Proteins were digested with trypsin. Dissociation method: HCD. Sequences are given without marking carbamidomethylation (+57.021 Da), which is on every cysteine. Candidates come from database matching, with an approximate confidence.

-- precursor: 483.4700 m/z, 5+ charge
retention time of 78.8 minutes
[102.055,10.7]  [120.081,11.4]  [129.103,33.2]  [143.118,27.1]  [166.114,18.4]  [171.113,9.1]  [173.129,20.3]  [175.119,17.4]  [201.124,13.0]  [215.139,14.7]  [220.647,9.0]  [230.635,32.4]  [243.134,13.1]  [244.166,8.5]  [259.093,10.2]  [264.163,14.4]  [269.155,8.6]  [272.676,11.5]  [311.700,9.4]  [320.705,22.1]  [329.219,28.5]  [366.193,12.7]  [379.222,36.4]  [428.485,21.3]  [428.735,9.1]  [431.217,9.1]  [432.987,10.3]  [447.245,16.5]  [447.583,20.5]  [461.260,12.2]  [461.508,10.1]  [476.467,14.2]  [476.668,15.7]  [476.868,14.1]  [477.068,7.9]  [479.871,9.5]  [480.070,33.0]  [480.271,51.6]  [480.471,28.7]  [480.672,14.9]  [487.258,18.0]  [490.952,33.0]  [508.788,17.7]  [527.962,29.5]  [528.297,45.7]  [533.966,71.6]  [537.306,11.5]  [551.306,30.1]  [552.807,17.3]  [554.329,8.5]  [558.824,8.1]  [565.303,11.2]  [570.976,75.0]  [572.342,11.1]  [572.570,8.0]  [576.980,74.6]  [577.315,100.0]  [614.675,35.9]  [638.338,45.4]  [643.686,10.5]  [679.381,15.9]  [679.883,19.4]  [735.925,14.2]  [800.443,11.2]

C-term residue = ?
Arginine (R)

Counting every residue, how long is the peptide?
It contains 20 residues.

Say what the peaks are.
175.119 y1 +R, 166.114 y2^2 +R, 230.635 y3^2 +E, 366.193 y6^2 +AAE, 487.258 y8^2 +LE, 551.306 y9^2 +K, 679.381 y11^2 +QK, 735.925 y12^2 +I, 490.952 y12^3, 800.443 y13^2 +E, 533.966 y13^3, 576.980 y14^3 +E, 614.675 y15^3 +L, 643.686 y16^3 +S, 129.103 b2^2 +KK, 572.342 b5 +DLS, 554.329 b5-H2O, 479.871 precursor-H2O^5, 480.070 precursor-NH3^5, 102.055 immonium E, 480.271 precursor-NH3^5 M+1, 480.471 precursor-NH3^5 M+2, 480.672 precursor-NH3^5 M+3, 577.315 y14^3 M+1, 679.883 y11^2 M+1

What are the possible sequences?
  KKDLSLEEIQKKLEAAEERR 0.90

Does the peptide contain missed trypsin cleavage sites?
5, namely after K1, K2, K11, K12 and R19.

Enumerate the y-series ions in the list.
y1, y2, y3, y6, y8, y9, y11, y12, y13, y14, y15 and y16.

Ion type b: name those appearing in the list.
b2 and b5.

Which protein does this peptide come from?
Stathmin (STMN1, P16949), residues 42 to 61; it is shared, with other genes numbering 1.